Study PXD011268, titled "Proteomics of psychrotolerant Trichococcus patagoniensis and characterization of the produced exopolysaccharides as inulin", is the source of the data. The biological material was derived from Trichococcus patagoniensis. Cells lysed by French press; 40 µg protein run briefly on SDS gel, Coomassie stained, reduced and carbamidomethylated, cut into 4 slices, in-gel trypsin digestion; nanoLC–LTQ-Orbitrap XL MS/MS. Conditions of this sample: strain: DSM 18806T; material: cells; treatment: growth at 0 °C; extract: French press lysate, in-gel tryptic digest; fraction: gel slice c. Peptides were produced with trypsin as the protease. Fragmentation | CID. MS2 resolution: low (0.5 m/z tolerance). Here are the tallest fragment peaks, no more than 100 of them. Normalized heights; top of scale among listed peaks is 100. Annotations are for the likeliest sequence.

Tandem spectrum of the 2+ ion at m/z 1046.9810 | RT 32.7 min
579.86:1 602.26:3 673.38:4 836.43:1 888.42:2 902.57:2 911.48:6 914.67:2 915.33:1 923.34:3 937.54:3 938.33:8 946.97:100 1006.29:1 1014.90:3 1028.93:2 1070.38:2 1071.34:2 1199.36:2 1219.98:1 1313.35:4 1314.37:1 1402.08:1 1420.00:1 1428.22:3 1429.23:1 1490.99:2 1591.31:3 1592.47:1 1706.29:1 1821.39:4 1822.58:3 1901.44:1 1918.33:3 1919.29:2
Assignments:
mz,ion
602.26,b6
Candidate peptides:
* EKISGSLNDNSNNSNNEEK (0.60)
* something else (0.40)
Neutral mass: 2091.947 Da